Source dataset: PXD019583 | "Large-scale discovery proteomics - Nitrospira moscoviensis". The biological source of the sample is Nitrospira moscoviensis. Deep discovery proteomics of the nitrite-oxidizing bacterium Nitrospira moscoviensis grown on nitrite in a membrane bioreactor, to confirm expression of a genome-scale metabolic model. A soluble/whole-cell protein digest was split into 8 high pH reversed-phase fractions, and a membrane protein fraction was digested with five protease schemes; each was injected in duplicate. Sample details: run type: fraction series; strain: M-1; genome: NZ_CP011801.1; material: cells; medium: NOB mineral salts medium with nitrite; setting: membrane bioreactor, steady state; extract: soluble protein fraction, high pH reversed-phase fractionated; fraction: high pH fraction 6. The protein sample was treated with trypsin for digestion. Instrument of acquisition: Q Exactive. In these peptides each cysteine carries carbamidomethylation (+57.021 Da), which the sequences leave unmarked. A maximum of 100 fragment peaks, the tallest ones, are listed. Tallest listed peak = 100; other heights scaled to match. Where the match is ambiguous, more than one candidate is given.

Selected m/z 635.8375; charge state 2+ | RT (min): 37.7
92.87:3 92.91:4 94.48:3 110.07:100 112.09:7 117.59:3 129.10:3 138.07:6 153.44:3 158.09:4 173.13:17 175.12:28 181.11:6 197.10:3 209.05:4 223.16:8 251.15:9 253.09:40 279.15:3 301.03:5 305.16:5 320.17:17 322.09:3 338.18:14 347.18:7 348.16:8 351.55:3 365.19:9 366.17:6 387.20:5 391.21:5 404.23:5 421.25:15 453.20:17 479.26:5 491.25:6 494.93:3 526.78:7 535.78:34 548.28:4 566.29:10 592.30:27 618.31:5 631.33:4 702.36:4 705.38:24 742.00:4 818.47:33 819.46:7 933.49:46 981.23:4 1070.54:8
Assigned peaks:
ion	m/z
immonium H	110.07
immonium R-NH3	112.09
y1-NH3+	158.09
a2+	173.13
y1+	175.12
int(IH-CO)	223.16
int(IH)	251.15
int(HD)	253.09
b3-H2O+	320.17
b3+	338.18
int(IHD)	366.17
y3-NH3+	387.20
y3+	404.23
b4+	453.20
int(IHDL)	479.26
y4+	491.25
y9-H2O++	526.78
y9++	535.78
b5-H2O+	548.28
b5+	566.29
y5+	592.30
y6+	705.38
y7+	818.47
y8+	933.49
y9+	1070.54
Possible identities:
  SIHDLITSTQR (99%)
Formula: C53H91N17O19
Precursor mass error: -5.7 ppm
Bonds covered: 8 of 10
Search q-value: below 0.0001